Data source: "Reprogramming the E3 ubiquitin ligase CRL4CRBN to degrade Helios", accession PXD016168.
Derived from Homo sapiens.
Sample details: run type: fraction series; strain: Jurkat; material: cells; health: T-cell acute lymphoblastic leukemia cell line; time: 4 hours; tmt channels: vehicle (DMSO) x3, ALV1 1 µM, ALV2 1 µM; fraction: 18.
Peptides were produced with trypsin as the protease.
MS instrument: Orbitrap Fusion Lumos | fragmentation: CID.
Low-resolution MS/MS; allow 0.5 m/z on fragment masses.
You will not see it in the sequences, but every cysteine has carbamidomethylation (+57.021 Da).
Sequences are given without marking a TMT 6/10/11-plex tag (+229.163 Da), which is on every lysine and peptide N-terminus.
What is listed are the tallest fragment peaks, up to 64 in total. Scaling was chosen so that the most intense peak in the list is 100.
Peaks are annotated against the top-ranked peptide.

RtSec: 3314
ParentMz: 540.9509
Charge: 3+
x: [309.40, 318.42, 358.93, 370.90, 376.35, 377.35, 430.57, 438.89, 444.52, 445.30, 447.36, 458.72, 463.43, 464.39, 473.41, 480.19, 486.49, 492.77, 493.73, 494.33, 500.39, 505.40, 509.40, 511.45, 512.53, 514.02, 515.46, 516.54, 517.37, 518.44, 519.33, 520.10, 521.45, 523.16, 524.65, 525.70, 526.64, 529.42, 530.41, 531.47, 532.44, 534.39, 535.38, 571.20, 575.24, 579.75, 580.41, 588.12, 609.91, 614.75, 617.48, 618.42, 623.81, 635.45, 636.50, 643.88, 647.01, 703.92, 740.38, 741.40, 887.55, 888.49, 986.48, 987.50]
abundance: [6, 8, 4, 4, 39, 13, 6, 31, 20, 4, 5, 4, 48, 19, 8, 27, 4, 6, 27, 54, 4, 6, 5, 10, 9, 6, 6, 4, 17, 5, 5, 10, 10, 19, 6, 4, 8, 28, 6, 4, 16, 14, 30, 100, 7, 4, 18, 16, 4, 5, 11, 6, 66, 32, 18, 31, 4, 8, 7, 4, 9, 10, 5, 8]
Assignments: 376.35 is y1+ +K, 463.43 is y2+ +S, 534.39 is y3+ +A, 635.45 is y4+ +T, 740.38 is b4+, 887.55 is b5+ +F, 444.52 is b5++, 986.48 is b6+ +V, 493.73 is b6++, 517.37 is y3-NH3+, 617.48 is y4-H2O+, 575.24 is b3-H2O+, 377.35 is y1+ iso1, 518.44 is y3-NH3+ iso1, 741.40 is b4+ iso1
Possible identities:
1. DM[Oxidation]TM[Oxidation]FVTASK: 99%
Mods: oxidation on M2 and oxidation on M4
Chemical formula: C64[13C]8H119N13[15N]2O22S2
Precursor mass error: +0.3 ppm
Intensity explained: 27%
Source protein: Eukaryotic translation initiation factor 3 subunit I (EIF3I, Q13347)
Organism: Homo sapiens
Stretches of unproven order: D1-M4